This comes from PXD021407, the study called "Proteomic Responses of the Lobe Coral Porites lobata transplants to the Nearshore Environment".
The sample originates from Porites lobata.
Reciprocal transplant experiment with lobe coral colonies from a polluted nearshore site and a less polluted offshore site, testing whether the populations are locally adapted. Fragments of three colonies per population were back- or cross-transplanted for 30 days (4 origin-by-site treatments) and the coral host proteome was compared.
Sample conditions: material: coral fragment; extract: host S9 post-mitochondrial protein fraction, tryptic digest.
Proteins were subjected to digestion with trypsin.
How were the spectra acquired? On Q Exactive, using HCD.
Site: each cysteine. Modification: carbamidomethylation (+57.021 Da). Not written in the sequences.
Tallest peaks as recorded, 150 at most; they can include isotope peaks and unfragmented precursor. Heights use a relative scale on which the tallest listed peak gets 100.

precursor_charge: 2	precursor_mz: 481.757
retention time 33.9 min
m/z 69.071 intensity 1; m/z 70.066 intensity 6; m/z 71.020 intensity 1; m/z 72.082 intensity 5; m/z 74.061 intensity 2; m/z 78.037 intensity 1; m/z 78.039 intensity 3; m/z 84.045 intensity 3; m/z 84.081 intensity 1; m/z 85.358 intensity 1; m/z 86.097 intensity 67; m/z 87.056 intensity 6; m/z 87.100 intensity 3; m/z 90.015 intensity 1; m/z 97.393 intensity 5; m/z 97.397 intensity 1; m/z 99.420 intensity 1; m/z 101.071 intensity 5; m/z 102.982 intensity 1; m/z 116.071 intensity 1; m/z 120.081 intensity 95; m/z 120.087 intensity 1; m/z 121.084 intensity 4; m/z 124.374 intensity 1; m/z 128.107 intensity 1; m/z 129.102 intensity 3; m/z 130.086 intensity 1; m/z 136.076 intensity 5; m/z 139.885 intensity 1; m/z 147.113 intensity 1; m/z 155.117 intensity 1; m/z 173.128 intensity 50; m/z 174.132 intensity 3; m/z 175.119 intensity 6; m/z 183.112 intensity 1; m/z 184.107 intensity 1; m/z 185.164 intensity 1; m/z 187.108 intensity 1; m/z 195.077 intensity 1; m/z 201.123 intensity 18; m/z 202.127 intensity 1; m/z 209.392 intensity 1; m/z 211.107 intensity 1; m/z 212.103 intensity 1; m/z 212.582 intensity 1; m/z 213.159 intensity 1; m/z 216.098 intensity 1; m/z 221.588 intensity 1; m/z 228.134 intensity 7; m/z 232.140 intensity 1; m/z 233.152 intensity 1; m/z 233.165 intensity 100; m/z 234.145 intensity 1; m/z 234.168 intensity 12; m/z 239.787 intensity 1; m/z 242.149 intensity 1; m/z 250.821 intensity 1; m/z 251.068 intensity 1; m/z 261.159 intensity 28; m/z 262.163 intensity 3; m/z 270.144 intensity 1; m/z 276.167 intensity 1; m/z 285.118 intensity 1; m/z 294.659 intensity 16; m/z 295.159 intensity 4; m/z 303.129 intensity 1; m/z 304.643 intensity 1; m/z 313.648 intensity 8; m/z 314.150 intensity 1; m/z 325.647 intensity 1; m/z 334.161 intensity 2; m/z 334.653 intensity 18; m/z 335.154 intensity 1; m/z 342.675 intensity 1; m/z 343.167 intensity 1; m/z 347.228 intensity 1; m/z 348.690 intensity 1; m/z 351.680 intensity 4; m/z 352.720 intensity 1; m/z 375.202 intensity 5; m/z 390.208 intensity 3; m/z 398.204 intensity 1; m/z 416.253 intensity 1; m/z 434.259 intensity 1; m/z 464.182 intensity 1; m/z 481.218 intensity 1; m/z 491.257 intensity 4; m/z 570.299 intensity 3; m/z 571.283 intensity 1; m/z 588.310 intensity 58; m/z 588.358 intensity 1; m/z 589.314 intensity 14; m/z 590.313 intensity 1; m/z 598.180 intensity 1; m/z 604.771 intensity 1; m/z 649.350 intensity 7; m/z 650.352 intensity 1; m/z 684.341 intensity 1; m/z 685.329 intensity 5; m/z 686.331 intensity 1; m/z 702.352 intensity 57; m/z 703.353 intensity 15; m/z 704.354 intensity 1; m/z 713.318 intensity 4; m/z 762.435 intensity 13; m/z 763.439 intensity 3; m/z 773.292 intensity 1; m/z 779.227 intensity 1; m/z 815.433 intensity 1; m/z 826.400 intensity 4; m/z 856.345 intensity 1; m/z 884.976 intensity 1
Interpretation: FINPTNTR - 0.99
Modifications: none
Chemical formula: C42H67N13O13
Matched intensity: 72%
Bond coverage: 7 of 7
Source protein: VWFA domain-containing protein (PLOB_00043972, A0ABN8PIT9)
Protein positions: 71-78
Protein's organism: Porites lobata
Residues whose order the peaks leave open: none
Matched peaks:
- Imm-P, 70.066
- Imm-T, 74.061
- Imm-L/I, 86.097
- Imm-N, 87.056
- Imm-L/I M+1, 87.100
- Imm-F, 120.081
- Imm-F M+1, 121.084
- y1, 175.119
- internal NP-CO, 184.107
- internal NP, 212.103
- internal TN, 216.098
- internal IN, 228.134
- a2, 233.165
- a2 M+1, 234.168
- b2, 261.159
- b2 M+1, 262.163
- y2, 276.167
- y5++, 294.659
- y5++ M+1, 295.159
- y6-H2O++, 342.675
- y6-NH3++, 343.167
- y6++, 351.680
- b3, 375.202
- y3, 390.208
- y4, 491.257
- y5-H2O, 570.299
- y5-NH3, 571.283
- y5, 588.310
- y5 M+1, 589.314
- y5 M+2, 590.313
- y6-H2O, 684.341
- y6-NH3, 685.329
- y6-NH3 M+1, 686.331
- y6, 702.352
- y6 M+1, 703.353
- y6 M+2, 704.354
- y7, 815.433